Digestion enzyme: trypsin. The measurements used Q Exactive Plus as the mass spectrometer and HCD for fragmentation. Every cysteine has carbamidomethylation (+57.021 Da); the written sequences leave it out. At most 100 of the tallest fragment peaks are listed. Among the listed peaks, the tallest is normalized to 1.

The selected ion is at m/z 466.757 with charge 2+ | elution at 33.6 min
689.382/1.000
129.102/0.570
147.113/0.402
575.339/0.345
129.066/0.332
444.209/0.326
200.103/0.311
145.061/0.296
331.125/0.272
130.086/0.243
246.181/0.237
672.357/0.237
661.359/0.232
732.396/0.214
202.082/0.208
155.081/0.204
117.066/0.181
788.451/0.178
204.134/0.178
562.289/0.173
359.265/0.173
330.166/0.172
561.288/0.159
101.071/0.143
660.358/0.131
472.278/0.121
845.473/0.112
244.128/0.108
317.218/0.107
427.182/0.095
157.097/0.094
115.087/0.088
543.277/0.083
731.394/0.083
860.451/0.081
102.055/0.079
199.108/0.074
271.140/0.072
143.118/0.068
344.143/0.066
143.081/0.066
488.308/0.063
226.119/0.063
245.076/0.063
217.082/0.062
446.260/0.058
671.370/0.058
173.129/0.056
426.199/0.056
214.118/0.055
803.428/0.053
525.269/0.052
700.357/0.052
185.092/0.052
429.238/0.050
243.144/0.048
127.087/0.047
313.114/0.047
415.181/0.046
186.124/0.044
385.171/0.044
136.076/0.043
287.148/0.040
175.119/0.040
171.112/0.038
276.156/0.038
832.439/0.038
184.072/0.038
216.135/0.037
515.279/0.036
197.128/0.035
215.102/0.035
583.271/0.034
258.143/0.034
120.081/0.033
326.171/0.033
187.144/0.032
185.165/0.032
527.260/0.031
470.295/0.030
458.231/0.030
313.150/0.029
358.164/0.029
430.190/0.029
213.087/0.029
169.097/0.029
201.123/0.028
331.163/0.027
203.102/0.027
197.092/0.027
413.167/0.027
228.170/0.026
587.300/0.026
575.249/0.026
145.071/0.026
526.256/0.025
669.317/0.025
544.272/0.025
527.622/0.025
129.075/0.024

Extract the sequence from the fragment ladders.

A precursor at m/z 466.757 with charge 2+ means a neutral mass of 931.499 Da.

Take water plus a proton (19.018) as the start and read the y series from the C-terminus:
y1 147.113: +128.095 = K
y2 246.181: +99.068 = V
y3 359.265: +113.084 = L/I
y4 488.308: +129.043 = E
y5 575.339: +87.031 = S
y6 689.382: +114.043 = N
y7 788.451: +99.069 = V
y8 845.473: +57.022 = G
Last y ion to whole peptide (MH+): 87.03 = S

b series | from N-terminus | start H+ (1.007):
b2 145.061: +144.054 = maybe G + S; order not shown
b3 244.128: +99.067 = V

The peptide matched here is SGVNSELVK; its mass is calculated as 931.497 Da. These steps cannot tell L from I.

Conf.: very strong, 99%
Fragment matches: 102.055 (immonium E), 117.066 (a2), 129.102 (y1-H2O), 130.086 (y1-NH3), 145.061 (b2), 147.113 (y1), 216.135 (a3), 226.119 (b3-H2O), 228.170 (y2-H2O), 244.128 (b3), 246.181 (y2), 271.140 (int. GVN), 313.114 (int. NSE-H2O), 330.166 (int. SEL), 331.125 (int. NSE), 359.265 (y3), 430.190 (int. VNSE), 444.209 (int. NSEL), 470.295 (y4-H2O), 488.308 (y4), 575.339 (y5), 669.317 (b7-H2O), 671.370 (y6-H2O), 672.357 (y6-NH3), 689.382 (y6), 788.451 (y7), 845.473 (y8)